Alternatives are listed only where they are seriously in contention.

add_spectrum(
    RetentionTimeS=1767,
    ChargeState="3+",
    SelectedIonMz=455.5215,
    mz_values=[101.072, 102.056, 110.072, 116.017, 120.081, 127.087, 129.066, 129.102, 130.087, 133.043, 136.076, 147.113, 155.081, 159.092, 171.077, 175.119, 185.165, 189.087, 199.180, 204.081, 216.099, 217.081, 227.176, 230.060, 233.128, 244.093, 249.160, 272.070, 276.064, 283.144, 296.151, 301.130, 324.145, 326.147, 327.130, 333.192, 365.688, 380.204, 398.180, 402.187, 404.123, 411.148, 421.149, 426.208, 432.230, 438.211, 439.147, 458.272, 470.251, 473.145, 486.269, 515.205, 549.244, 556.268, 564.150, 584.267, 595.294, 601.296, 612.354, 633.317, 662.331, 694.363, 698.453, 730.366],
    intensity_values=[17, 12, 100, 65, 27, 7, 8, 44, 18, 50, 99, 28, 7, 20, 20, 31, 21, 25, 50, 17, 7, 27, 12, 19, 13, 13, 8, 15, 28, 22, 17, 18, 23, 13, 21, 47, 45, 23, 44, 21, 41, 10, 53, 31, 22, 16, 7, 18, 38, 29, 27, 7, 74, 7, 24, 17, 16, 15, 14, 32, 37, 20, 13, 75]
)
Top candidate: C[+57.0215]DQC[+57.0215]APYHWK
P(correct): 99%
Formula: C59H81N17O17S2; Mass error: -0.8 ppm; Share of listed intensity explained: 43%; Protein: Laminin subunit beta-3 (LAMB3, Q13751); Species: Homo sapiens; Neutral mass: 1363.543 Da
Peak labels:
101.072 → imm. Q
110.072 → imm. H
129.102 → y1-H2O
130.087 → y1-NH3
133.043 → a1
136.076 → imm. Y
147.113 → y1
159.092 → imm. W
276.064 → b2
333.192 → y2
365.688 → y5 2+
398.180 → internal PYH
404.123 → b3
470.251 → y3
564.150 → b4
633.317 → y4
730.366 → y5

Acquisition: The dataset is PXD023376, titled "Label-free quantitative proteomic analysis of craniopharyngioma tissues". Organism(s): Homo sapiens. Recorded for this sample: material: tumor tissue; clinical group: papillary craniopharyngioma. Digestion enzyme: trypsin. Spectra from Q Exactive Plus, fragmentation method HCD.